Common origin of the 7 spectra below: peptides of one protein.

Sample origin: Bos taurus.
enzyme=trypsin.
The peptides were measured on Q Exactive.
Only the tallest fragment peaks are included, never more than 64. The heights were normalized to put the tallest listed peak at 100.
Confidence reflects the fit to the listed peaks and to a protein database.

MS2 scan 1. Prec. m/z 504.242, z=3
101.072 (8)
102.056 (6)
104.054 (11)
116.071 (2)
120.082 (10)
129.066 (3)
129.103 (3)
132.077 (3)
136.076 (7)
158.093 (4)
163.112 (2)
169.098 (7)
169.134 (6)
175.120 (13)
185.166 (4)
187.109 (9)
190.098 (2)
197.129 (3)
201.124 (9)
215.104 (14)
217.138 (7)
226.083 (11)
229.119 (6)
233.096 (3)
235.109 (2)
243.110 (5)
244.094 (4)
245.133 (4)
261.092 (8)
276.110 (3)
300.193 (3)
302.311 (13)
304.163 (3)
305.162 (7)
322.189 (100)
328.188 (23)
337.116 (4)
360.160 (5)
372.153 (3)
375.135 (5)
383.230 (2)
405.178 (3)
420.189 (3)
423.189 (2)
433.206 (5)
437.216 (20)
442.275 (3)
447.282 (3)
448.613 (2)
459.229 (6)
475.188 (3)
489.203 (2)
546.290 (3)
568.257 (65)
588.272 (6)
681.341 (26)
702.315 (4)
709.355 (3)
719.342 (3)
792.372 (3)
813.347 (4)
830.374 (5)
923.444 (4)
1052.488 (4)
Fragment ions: 175.120 y1 +R; 322.189 y2 +F; 437.216 y3 +D; 568.257 y4 +M; 681.341 y5 +I; 923.444 y7 +NQ; 1052.488 y8 +E; 215.104 b2 +VD; 328.188 b3 +I; 459.229 b4 +M; 588.272 b5 +E; 702.315 b6 +N; 830.374 b7 +Q; 158.093 y1-NH3; 305.162 y2-NH3; 420.189 y3-NH3; 792.372 y6-NH3; 813.347 b7-NH3; 187.109 a2; 300.193 a3; 201.124 int DI-CO; 217.138 int IM-CO; 226.083 int EN-H2O; 229.119 int DI; 233.096 int ME-CO; 243.110 int NQ; 244.094 int EN; 245.133 int IM; 261.092 int ME; 360.160 int DIM; 372.153 int ENQ; 375.135 int MEN; 489.203 int DIME; 101.072 imm(Q); 102.056 imm(E); 104.054 imm(M); 120.082 imm(F)
Likeliest peptide: VDIMENQIMDFR [99%]

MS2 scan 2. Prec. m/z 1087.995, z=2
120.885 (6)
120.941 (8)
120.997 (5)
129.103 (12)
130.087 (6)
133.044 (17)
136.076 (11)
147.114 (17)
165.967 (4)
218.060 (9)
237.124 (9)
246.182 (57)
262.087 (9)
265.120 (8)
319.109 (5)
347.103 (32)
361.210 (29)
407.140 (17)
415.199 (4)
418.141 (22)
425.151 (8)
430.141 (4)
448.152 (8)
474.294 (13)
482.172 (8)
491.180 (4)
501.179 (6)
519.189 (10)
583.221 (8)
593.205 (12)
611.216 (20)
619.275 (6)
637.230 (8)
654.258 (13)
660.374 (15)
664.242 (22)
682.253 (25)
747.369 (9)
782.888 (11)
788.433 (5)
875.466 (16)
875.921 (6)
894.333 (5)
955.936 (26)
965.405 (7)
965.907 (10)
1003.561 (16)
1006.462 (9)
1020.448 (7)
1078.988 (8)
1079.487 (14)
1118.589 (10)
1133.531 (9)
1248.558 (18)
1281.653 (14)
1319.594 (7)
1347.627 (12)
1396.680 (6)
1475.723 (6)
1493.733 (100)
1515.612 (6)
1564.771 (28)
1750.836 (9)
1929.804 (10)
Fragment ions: 147.114 y1 +K; 246.182 y2 +V; 361.210 y3 +D; 474.294 y4 +L; 660.374 y5 +W; 788.433 y6 +Q; 875.466 y7 +S; 1003.561 y8 +K; 1118.589 y9 +D; 1281.653 y10 +Y; 1396.680 y11 +D; 1493.733 y12 +P; 747.369 y12 2+; 1564.771 y13 +A; 782.888 y13 2+; 1750.836 y15 +GE; 875.921 y15 2+; 955.936 y16 2+ +C(cam); 1006.462 y17 2+ +T; 265.120 b2 +YT; 425.151 b3 +C(cam); 482.172 b4 +G; 611.216 b5 +E; 682.253 b6 +A; 894.333 b8 +PD; 1515.612 b13; 1929.804 b16 +WLD; 965.405 b16 2+; 129.103 y1-H2O; 130.087 y1-NH3; 1475.723 y12-H2O; 407.140 b3-H2O; 593.205 b5-H2O; 664.242 b6-H2O; 237.124 a2; 583.221 a5; 654.258 a6; 1078.988 precursor-H2O 2+; 1079.487 precursor-NH3 2+; 218.060 int C(cam)G; 262.087 int TC(cam); 319.109 int TC(cam)G; 347.103 int C(cam)GE; 415.199 int WLD; 418.141 int C(cam)GEA; 448.152 int TC(cam)GE; 491.180 int PDYD; 619.275 int PDYDK; 133.044 imm(C(cam)); 136.076 imm(Y); 965.907 b16 2+ iso1
Likeliest peptide: YTC(cam)GEAPDYDKSQWLDVK [99%]

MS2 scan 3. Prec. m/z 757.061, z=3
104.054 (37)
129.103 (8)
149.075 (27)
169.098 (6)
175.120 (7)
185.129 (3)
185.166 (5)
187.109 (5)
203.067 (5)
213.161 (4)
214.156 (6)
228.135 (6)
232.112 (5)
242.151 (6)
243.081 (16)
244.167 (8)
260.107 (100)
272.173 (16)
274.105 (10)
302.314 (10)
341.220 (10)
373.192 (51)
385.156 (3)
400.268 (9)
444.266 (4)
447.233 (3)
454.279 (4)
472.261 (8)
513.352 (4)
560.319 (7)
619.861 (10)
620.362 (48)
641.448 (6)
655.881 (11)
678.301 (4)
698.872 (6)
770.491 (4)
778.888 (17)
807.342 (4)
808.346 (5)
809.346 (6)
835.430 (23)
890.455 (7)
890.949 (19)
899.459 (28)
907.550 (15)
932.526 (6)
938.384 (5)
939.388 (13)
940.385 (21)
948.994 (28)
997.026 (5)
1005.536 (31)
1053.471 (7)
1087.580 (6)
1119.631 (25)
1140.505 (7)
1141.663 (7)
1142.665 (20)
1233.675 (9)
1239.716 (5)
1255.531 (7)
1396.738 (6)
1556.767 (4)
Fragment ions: 175.120 y1 +R; 272.173 y2 +P; 400.268 y3 +K; 513.352 y4 +L; 641.448 y5 +K; 770.491 y6 +E; 907.550 y7 +H; 454.279 y7 2+; 1119.631 y9 +PD; 560.319 y9 2+; 1233.675 y10 +N; 1396.738 y11 +Y; 698.872 y11 2+; 1556.767 y12 +C(cam); 778.888 y12 2+; 835.430 y13 2+ +L; 899.459 y14 2+ +Q; 948.994 y15 2+ +V; 1005.536 y16 2+ +L; 260.107 b2 +MQ; 373.192 b3 +L; 472.261 b4 +V; 890.455 y14-H2O 2+; 890.949 y14-NH3 2+; 997.026 y16-NH3 2+; 243.081 b2-NH3; 232.112 a2; 444.266 a4; 185.166 int LV-CO; 213.161 int LV; 214.156 int QL-CO; 228.135 int VQ; 242.151 int QL; 341.220 int QLV; 104.054 imm(M)
Likeliest peptide: MQLVQLC(cam)YNPDHEKLKPR [99%]

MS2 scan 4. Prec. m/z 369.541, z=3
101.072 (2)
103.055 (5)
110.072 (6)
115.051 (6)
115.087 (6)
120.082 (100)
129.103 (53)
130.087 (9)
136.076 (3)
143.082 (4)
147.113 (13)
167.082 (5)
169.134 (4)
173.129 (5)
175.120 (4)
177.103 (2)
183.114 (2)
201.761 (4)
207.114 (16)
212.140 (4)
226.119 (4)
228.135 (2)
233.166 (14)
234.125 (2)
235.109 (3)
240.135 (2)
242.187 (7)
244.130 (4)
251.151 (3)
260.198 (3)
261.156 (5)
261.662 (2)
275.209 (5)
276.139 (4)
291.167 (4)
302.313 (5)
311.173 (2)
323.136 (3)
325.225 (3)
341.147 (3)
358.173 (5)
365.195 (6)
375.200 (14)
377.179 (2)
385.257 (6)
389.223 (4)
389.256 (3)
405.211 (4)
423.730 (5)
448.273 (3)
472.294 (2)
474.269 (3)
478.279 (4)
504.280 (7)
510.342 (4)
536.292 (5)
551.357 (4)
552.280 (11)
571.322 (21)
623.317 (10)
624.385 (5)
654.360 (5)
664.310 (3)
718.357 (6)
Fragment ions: 147.113 y1 +K; 375.200 y3 +NN; 474.269 y4 +V; 571.322 y5 +P; 718.357 y6 +M(ox); 389.256 b3 +FLK; 536.292 b4 +M(ox); 423.730 b7 2+ +PVN; 129.103 y1-H2O; 130.087 y1-NH3; 244.130 y2-NH3; 358.173 y3-NH3; 654.360 y6-CH4SO; 472.294 b4-CH4SO; 233.166 a2; 242.187 int LK; 276.139 int KM(ox); 311.173 int PVN; 389.223 int LKM(ox); 120.082 imm(F)
Likeliest peptide: FLKM(ox)PVNNK [99%]

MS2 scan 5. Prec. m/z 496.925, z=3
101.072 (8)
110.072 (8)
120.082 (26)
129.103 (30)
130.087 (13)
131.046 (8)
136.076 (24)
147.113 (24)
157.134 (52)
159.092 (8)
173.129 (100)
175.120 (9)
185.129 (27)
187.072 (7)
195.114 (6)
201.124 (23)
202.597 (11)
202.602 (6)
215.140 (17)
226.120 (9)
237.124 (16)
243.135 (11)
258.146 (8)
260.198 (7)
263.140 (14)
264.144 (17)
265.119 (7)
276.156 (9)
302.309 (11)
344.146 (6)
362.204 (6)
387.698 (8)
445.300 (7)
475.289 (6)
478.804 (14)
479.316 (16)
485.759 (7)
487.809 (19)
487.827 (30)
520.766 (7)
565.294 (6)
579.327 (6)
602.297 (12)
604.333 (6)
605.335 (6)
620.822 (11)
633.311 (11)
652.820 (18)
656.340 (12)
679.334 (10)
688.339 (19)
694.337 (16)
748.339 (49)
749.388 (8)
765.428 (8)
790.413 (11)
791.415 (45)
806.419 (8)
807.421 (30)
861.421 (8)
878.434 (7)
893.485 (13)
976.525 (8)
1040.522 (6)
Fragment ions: 147.113 y1 +K; 260.198 y2 +L; 765.428 y6; 893.485 y7 +Q; 1040.522 y8 +M(ox); 520.766 y8 2+; 602.297 y9 2+ +Y; 652.820 y10 2+ +T; 688.339 y11 2+ +A; 185.129 b2 +IA; 129.103 y1-H2O; 130.087 y1-NH3; 976.525 y8-CH4SO; 620.822 y10-CH4SO 2+; 656.340 y11-CH4SO 2+; 679.334 y11-H2O 2+; 157.134 a2; 101.072 imm(Q); 120.082 imm(F); 136.076 imm(Y)
Likeliest peptide: IATYM(ox)QSDRFLK [99%]

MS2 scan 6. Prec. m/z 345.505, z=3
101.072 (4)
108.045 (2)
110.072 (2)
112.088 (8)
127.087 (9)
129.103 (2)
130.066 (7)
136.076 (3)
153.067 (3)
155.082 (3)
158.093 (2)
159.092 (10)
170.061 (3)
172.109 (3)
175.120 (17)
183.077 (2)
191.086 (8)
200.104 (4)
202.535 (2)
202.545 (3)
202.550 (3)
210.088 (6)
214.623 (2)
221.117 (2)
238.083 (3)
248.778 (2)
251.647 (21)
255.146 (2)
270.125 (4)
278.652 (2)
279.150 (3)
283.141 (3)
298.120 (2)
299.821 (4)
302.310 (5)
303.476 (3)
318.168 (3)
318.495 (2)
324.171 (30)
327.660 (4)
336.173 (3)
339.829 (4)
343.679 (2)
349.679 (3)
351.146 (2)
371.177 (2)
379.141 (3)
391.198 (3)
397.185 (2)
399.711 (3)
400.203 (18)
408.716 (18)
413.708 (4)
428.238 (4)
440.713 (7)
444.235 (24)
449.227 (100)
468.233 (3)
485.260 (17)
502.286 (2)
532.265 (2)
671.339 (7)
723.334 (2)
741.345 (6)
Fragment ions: 175.120 y1 +R; 502.286 y4 +GNR; 251.647 y4 2+; 408.716 y6 2+ +QW; 444.235 y7 2+ +A; 158.093 y1-NH3; 428.238 y3-NH3; 214.623 y3-NH3 2+; 485.260 y4-NH3; 671.339 y5-NH3; 336.173 y5-NH3 2+; 400.203 y6-NH3 2+; 155.082 b2-CH4SO; 283.141 b3-CH4SO; 191.086 a2; 324.171 precursor-CH4SO 3+; 339.829 precursor-NH3 3+; 101.072 imm(Q); 112.088 imm(R-NH3); 159.092 imm(W)
Likeliest peptide: M(ox)AQWGNRR [99%]

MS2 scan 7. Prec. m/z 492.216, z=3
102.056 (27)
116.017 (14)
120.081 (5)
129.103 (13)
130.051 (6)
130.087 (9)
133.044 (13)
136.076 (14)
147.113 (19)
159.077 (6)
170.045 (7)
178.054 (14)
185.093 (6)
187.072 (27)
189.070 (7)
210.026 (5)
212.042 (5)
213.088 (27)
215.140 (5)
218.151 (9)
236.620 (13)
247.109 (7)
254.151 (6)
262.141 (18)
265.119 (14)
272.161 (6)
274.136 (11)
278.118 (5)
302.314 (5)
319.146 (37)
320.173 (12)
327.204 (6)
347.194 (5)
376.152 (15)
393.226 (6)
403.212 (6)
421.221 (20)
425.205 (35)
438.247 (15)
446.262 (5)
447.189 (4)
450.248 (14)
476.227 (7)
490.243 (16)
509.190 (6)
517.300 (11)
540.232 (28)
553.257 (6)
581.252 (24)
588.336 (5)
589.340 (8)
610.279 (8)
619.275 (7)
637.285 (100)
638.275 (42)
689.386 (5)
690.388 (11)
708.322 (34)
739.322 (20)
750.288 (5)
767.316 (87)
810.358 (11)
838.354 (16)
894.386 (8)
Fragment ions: 147.113 y1 +K; 262.141 y2 +D; 425.205 y3 +Y; 540.232 y4 +D; 637.285 y5 +P; 319.146 y5 2+; 708.322 y6 +A; 894.386 y8 +GE; 320.173 b2 +RY; 421.221 b3 +T; 581.252 b4 +C(cam); 638.275 b5 +G; 767.316 b6 +E; 838.354 b7 +A; 129.103 y1-H2O; 130.087 y1-NH3; 619.275 y5-H2O; 403.212 b3-H2O; 750.288 b6-NH3; 393.226 a3; 553.257 a4; 610.279 a5; 739.322 a6; 810.358 a7; 159.077 int GE-CO; 185.093 int PD-CO; 187.072 int GE; 213.088 int PD; 247.109 int YT-H2O; 265.119 int YT; 376.152 int PDY; 447.189 int APDY; 102.056 imm(E); 133.044 imm(C(cam)); 136.076 imm(Y)
Likeliest peptide: RYTC(cam)GEAPDYDK [99%]

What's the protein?
Glutathione S-transferase (GSTM3, Q2KIV8).

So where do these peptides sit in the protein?
RYTCGEAPDYDK (36-47), YTCGEAPDYDKSQWLDVK (37-54), VDIMENQIMDFR (101-112), MQLVQLCYNPDHEKLKPR (113-130), IATYMQSDRFLK (198-209), FLKMPVNNK (207-215), MAQWGNRR (216-223).

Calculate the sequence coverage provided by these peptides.
75 of the 225 residues, or 33%.